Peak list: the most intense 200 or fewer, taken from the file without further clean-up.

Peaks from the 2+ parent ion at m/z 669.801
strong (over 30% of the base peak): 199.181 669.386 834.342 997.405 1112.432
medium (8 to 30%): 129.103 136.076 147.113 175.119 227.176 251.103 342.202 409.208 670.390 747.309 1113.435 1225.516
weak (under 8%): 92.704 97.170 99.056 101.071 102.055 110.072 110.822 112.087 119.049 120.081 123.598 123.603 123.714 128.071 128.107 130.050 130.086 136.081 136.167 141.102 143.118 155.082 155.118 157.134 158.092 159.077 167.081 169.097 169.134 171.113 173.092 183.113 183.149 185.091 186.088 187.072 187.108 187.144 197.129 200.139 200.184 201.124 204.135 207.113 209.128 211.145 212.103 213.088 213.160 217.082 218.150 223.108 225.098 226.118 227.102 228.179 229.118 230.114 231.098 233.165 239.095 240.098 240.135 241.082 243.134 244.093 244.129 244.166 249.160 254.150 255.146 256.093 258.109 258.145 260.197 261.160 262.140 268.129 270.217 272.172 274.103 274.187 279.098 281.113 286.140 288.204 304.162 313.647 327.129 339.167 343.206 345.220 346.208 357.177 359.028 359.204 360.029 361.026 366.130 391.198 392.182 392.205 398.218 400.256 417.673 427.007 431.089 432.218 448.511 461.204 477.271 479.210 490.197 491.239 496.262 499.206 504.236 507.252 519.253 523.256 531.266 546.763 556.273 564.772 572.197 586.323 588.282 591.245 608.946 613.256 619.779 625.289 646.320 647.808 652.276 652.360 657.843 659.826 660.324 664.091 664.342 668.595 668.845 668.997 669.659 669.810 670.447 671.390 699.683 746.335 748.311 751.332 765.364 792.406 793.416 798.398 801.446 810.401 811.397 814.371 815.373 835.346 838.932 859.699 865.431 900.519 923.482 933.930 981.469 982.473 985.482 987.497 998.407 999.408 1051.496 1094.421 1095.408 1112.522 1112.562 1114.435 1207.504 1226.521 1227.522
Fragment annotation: 1112.43 y(8) | 199.18 a(2) | 834.34 y(6) | 997.41 y(7) | 227.18 b(2) | 1113.44 y(8) iso1 | 342.20 b(3) | 1225.52 y(9) | 136.08 imm(Y) | 747.31 y(5) | 175.12 y(1) | 251.10 internal YS | 998.41 y(7) iso1 | 835.35 y(6) iso1 | 1114.44 y(8) iso2 | 519.25 y(4) | 1226.52 y(9) iso1 | 102.06 imm(E) | 229.12 internal LD | 101.07 imm(Q) | 200.18 a(2) iso1 | 201.12 internal LD-CO | 258.11 internal QE | 748.31 y(5) iso1 | 304.16 y(2) | 1095.41 y(8)-NH3 | 228.18 b(2) iso1 | 1094.42 y(8)-H2O | 343.21 b(3) iso1 | 240.10 internal QE-H2O | 223.11 internal YS-CO | 279.10 internal DY | 392.18 internal LDY | 366.13 internal DYS | 432.22 y(3) | 158.09 y(1)-NH3 | 1227.52 y(9) iso2 | 499.21 y(7)++ | 490.20 y(7)-H2O++ | 230.11 internal QE-CO | 999.41 y(7) iso2 | 417.67 y(6)++ | 1207.50 y(9)-H2O | 613.26 y(9)++ | 479.21 internal LDYS | 112.09 imm(R-NH3)
ID: ILDYSC[+125.0477]SQER
Assignment confidence: secure
Alternative assignments: n/a
Modified residues: N-ethylmaleimide on C6 | Formula: C56H87N15O21S | Bond coverage: 9 of 9 | Source protein: Probable ubiquitin carboxyl-terminal hydrolase FAF (faf, P55824) | Species: Drosophila melanogaster

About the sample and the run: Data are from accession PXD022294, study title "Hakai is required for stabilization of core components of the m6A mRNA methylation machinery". Sampled organism(s): Drosophila melanogaster. Protease used: trypsin. Spectra were recorded on Q Exactive Plus using HCD fragmentation.